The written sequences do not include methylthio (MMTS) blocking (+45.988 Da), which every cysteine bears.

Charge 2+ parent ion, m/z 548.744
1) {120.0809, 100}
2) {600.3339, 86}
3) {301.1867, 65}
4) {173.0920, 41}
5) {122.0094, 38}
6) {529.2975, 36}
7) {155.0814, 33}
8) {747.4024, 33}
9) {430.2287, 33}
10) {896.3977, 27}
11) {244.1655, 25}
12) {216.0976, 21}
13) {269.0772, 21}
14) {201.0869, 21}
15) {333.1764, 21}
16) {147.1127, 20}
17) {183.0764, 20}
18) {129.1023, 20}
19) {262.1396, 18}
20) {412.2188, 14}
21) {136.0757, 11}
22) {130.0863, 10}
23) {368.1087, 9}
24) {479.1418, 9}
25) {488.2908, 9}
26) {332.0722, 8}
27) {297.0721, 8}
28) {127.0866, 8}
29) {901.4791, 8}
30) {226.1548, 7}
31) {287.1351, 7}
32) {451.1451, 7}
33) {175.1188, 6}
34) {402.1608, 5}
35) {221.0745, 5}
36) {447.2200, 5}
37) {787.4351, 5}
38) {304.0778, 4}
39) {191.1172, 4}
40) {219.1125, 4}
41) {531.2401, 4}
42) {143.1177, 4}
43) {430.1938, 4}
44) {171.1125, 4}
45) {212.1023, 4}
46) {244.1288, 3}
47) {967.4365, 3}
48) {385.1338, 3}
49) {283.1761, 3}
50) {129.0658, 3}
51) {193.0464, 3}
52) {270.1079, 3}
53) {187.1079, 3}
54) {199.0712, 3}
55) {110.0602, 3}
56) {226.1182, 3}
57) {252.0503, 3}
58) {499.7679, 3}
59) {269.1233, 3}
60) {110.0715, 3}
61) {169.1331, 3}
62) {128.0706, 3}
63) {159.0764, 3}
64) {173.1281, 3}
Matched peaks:
| m/z | ion |
|---|---|
| 147.11 | y1 |
| 244.17 | y2 |
| 301.19 | y3 |
| 430.23 | y4 |
| 529.30 | y5 |
| 600.33 | y6 |
| 747.40 | y7 |
| 896.40 | y8 |
| 967.44 | y9 |
| 201.09 | b2 |
| 129.10 | y1-H2O |
| 130.09 | y1-NH3 |
| 226.15 | y2-H2O |
| 283.18 | y3-H2O |
| 412.22 | y4-H2O |
| 183.08 | b2-H2O |
| 332.07 | b3-H2O |
| 479.14 | b4-H2O |
| 173.09 | a2 |
| 127.09 | internal GP-CO |
| 143.12 | internal AV-CO |
| 155.08 | internal GP |
| 171.11 | internal AV |
| 191.12 | internal FA-CO |
| 219.11 | internal FA |
| 269.08 | internal CF-CO |
| 297.07 | internal CF |
| 368.11 | internal ACF |
| 447.22 | internal FAVE |
| 120.08 | immonium F |
Suggested sequence: EACFAVEGPK
Confidence: 99%
Chemical formula: C47H73N11O15S2 | Theoretical neutral mass: 1095.4729 Da | Matched intensity: 75% | Bond coverage: 9 of 9 | Protein's organism: Bos taurus

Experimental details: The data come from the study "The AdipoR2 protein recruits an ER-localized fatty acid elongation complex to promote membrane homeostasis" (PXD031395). The study covers Caenorhabditis elegans and Homo sapiens. Experimental condition: strain: HEK293; material: cells; genotype: HA::AdipoR2 stable expression; extract: anti-HA immunoprecipitate; method: Q Exactive HF, HCD. The digestion used trypsin. The spectra were recorded with HCD fragmentation.